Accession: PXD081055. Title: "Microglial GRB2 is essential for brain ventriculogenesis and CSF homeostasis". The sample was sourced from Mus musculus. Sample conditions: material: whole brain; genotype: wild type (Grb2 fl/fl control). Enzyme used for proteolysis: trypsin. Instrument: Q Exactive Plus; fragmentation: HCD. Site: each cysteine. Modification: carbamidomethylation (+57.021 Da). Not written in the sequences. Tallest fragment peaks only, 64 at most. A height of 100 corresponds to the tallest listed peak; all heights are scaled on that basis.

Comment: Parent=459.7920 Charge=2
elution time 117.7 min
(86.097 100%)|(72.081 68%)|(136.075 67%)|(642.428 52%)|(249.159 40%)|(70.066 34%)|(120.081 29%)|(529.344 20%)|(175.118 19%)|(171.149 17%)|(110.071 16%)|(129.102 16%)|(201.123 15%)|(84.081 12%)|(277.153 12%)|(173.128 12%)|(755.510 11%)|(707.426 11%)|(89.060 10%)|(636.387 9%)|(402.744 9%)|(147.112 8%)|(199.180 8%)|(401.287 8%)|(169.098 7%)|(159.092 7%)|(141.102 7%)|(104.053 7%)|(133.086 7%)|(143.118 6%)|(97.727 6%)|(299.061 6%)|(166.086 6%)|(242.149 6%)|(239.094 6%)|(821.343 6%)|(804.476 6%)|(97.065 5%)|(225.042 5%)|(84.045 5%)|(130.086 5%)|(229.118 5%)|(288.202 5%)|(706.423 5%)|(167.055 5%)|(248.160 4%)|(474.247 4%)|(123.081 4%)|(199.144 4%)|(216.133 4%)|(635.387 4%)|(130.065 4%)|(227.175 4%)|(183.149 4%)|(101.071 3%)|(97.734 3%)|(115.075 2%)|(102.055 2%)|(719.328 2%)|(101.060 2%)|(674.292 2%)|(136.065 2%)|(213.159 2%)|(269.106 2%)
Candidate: YLLQLLR (good); YLIQLLR (speculative)
Modified residues: none | Molecular formula: C44H75N11O10 | Precursor error: -0.4 ppm | Intensity explained: 46% | Bond coverage: 6 of 6 | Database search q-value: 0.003
Peak labels, assuming the first: Imm-Q-NH3 (84.045); Imm-L/I (86.097); Imm-Q (101.071); Imm-Y (136.075); y1 (175.118); internal LL-CO (199.180); internal LL (227.175); internal LQ (242.149); a2 (249.159); b2 (277.153); y2 (288.202); y3 (401.287); y4 (529.344); y5 (642.428); y6 (755.510)